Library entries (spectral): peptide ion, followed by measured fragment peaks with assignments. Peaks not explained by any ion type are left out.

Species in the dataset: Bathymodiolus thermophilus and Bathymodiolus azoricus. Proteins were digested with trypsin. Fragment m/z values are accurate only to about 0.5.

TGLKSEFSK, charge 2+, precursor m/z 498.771
234.2 <15> [y2]
272.2 <28> [b3]
381.3 <51> [y3]
419.9 <61> [y7^2+]
448.3 <40> [y8^2+]
469.3 <13> [b5-18]
470.3 <29> [b5-17]
487.4 <26> [b5]
492.3 <21> [y4-18]
579.3 <15> [y5-18]
597.4 <100> [y5]
616.4 <39> [b6]
725.4 <58> [y6]
726.4 <23> [y6 M+1]
763.5 <26> [b7]
838.6 <16> [y7]
850.5 <36> [b8]
851.4 <11> [b8 M+1]
Match confidence: confident

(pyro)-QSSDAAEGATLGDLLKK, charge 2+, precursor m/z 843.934
401.2 <29> [b4]
444.2 <10> [y8^2+ or a5]
472.2 <41> [b5]
473.2 <7> [b5 M+1]
501.4 <21> [y4]
525.2 <8> [b6-18]
543.1 <24> [b6]
544.2 <8> [b6 M+1]
616.4 <12> [y5]
644.1 <100> [y13^2+]
672.2 <20> [b7]
673.4 <34> [y6]
701.4 <10> [y14^2+]
711.3 <9> [b8-18]
786.6 <15> [y7]
835.0 <47> [prec-18^2+]
887.5 <40> [y8]
888.6 <8> [y8 M+1]
901.3 <12> [b10]
958.7 <11> [y9]
1015.6 <72> [y10]
1016.6 <27> [y10 M+1]
1053.6 <7> [b12-18]
1144.6 <37> [y11]
1145.6 <11> [y11 M+1]
1215.7 <21> [y12]
1216.8 <8> [y12 M+1]
Match confidence: confident

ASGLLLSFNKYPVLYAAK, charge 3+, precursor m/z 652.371
381.3 <20> [y7^2+]
555.3 <8> [b6]
565.4 <10> [y5]
584.1 <34> [y10^2+]
588.8 <10> [b11-18^2+]
598.0 <83> [b11^2+]
701.1 <12> [y12^2+]
757.3 <12> [y13^2+]
761.4 <100> [y7]
762.5 <14> [y7 M+1]
814.3 <19> [y14^2+]
899.4 <23> [y16^2+]
1031.4 <23> [b10]
1032.4 <9> [b10 M+1]
1194.6 <13> [b11]
Match confidence: confident

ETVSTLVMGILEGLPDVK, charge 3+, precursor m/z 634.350
246.3 <3> [y2]
458.4 <71> [y4]
459.5 <3> [y4 M+1]
571.4 <11> [y5]
586.6 <6> [y11^2+]
665.9 <15> [b13^2+]
692.4 <9> [y13^2+]
712.4 <8> [b7-18]
713.4 <26> [b14-18^2+ or b7-17]
722.4 <100> [b14^2+]
743.1 <3> [y14^2+]
757.5 <13> [y7]
786.5 <7> [y15^2+]
836.0 <5> [y16^2+]
861.4 <6> [b8]
868.9 <12> [b17-18^2+]
877.9 <17> [b17^2+ or y17-18^2+]
918.4 <2> [b9]
1031.4 <13> [b10]
1144.5 <3> [b11]
1273.7 <2> [b12]
Match confidence: confident

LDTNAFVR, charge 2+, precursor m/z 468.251
175.2 <3> [y1]
229.1 <5> [b2]
274.3 <3> [y2]
354.3 <2> [y6^2+]
421.5 <8> [y3]
459.3 <100> [prec-18^2+]
492.4 <4> [y4]
515.4 <3> [b5]
606.4 <4> [y5]
707.5 <19> [y6]
708.5 <1> [y6 M+1]
Match confidence: confident